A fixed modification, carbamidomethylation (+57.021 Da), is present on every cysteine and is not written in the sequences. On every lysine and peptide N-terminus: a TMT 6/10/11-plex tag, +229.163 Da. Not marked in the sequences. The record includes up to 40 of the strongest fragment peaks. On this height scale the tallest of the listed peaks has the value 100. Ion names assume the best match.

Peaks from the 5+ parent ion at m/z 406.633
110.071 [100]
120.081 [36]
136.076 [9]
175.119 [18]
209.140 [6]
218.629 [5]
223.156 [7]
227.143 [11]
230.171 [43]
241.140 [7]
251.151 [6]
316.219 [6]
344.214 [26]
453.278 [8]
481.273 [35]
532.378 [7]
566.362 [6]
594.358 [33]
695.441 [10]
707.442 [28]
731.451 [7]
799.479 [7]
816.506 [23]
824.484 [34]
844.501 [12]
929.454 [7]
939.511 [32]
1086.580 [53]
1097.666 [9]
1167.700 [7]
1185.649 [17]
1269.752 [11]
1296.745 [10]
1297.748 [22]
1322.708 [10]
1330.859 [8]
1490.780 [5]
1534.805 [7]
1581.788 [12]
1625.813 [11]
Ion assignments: 175.119 y1 +R | 532.378 y2 +K | 695.441 y3 +Y | 824.484 y4 +E | 939.511 y5 +D | 1086.580 y6 +F | 1185.649 y7 +V | 1322.708 y8 +H | 344.214 b1 +N | 481.273 b2 +H | 241.140 b2^2 | 594.358 b3 +L | 707.442 b4 +L | 844.501 b5 +H | 316.219 a1 | 453.278 a2 | 566.362 a3 | 816.506 a5 | 223.156 int. HL-CO | 251.151 int. HL | 110.071 imm. H | 120.081 imm. F | 136.076 imm. Y | 230.171 whole tag
Interpretation: NHLLHVFDEYKR
Confidence in the match: 99%
Lower-ranked matches: n/a
Molecular formula: C88[13C]8H147N23[15N]2O23
Monoisotopic mass: 2028.1311 Da
Intensity explained: 80%
Backbone bonds with an ion: 11 of 11
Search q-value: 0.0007
Source protein: Annexin A4 (ANXA4, P09525)
Protein's organism: Homo sapiens
Stretches of unproven order: none

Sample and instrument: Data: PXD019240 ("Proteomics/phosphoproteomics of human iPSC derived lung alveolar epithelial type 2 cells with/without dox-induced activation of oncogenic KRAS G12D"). organism=Homo sapiens. The sample: strain: iPSC line with NKX2-1 GFP and SFTPC tdTomato reporters; material: iPSC-derived alveolar epithelial type 2 cells; genotype: doxycycline-inducible KRAS G12D in AAVS1; extract: whole proteome; tmt mix: doxycycline vs vehicle. Digestion: trypsin. MS used: Q Exactive HF-X. Fragment peaks have been charge-reduced to 1+ wherever their charge could be determined.